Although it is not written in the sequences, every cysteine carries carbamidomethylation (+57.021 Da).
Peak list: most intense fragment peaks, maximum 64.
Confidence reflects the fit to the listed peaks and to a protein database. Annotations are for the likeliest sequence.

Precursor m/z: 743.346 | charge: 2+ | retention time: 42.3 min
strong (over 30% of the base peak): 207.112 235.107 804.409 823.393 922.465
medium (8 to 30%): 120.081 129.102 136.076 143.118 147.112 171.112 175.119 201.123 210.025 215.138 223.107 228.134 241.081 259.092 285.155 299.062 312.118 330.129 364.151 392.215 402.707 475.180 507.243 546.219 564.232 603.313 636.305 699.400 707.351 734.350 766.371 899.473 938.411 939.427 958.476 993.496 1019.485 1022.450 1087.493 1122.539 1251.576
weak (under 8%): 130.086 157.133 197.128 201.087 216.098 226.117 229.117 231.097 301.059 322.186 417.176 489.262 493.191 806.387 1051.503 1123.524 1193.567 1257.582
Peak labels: y1 +K at 147.112; y4 +NEV at 489.262; y5 +N at 603.313; y6 +Y at 766.371; y7 +G at 823.393; y8 +V at 922.465; y9 +A at 993.496; y10 +E at 1122.539; y11 +E at 1251.576; b2 +SF at 235.107; b3 +E at 364.151; b4 +E at 493.191; b5 +A at 564.232; y1-H2O at 129.102; y1-NH3 at 130.086; b4-H2O at 475.180; b5-H2O at 546.219; a2 at 207.112; parent-H2O 2+ at 734.350; int(AV-CO) at 143.118; int(AV) at 171.112; int(EA) at 201.087; int(EV-CO) at 201.123; int(AVG) at 228.134; int(EV) at 229.117; int(EE-CO) at 231.097; int(EE-H2O) at 241.081; int(EE) at 259.092; int(EEA-H2O) at 312.118; int(EEA) at 330.129; immonium F at 120.081; immonium Y at 136.076
Peptide call: SFEEAVGYNNEVK
P(correct): 0.99
Lower-ranked matches: none
Chemical formula: C65H96N16O24; Matched intensity: 66%; Bond coverage: 9 of 12; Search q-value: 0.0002; From protein: aldehyde dehydrogenase (NAD(+)) (ALDH7A1, A0A2B4RR49); Location: 443-455; Species: Stylophora pistillata; Measured neutral mass: 1484.677 Da; Stretches of unproven order: S1-F2, N10-V12

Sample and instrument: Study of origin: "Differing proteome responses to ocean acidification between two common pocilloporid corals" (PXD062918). Sample organism: Stylophora pistillata. The study asks how two pocilloporid corals, Stylophora pistillata and Pocillopora damicornis, adjust their proteomes to ocean acidification. Colonies were kept for about two months in seawater at control (~480 ppm), moderate (~940 ppm) or high (~2800 ppm) pCO2, and whole-body tissue was analysed by label-free quantitative proteomics with three or more replicates per species and treatment. Experimental condition: material: whole body tissue; treatment: seawater pCO2 ~480 ppm (control); time: 62 days; medium: seawater at 28 C; method: Q Exactive HF, label-free. Protease: trypsin. Fragmentation: HCD.